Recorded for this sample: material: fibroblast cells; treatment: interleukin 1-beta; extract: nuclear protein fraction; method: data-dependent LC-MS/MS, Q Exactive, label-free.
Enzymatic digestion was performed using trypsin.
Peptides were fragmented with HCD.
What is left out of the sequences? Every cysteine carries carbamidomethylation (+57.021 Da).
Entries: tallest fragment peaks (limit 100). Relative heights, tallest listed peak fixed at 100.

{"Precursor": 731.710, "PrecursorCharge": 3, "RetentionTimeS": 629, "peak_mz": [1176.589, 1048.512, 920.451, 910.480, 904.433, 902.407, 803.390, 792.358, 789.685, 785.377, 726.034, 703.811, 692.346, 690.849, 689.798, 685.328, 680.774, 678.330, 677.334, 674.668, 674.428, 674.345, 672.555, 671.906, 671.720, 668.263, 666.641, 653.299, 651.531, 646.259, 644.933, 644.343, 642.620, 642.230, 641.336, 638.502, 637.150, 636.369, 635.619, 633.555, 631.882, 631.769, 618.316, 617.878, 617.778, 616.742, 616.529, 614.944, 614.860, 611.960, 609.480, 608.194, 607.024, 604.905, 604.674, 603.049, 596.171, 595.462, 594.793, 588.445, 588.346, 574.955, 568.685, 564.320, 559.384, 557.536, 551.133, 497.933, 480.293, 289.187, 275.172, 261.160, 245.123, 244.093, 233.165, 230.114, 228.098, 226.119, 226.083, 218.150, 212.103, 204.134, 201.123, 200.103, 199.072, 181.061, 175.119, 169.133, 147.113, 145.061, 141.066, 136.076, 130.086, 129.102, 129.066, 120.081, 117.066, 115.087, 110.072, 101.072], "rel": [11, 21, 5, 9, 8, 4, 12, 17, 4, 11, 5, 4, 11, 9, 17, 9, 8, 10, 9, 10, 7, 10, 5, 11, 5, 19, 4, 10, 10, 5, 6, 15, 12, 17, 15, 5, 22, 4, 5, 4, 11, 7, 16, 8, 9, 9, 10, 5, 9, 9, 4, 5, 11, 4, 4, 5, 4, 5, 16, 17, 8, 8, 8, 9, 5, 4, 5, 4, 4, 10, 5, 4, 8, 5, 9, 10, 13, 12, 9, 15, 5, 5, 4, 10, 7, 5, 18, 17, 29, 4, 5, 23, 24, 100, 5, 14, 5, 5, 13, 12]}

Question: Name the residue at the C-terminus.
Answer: Lysine (K).

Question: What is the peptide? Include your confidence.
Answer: SGTQSDKVTLKGAKDCVEAAK
Confidence: 0.99

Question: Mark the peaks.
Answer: y1-H2O+ at 129.102; y1+ at 147.113; y1-NH3+ at 130.086; y10+ at 1048.512; y7+ at 792.358; y2+ at 218.150; b3-H2O+ at 228.098; immonium Q at 101.072; b8+ at 803.390; y11+ at 1176.589; b8-H2O+ at 785.377; y3+ at 289.187; y17++ at 910.480; y6+ at 677.334; b9+ at 904.433; a2+ at 117.066; p-NH3+++ at 726.034; y8+ at 920.451; b2+ at 145.061; y2-NH3+ at 201.123

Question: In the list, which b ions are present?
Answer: b2, b8 and b9.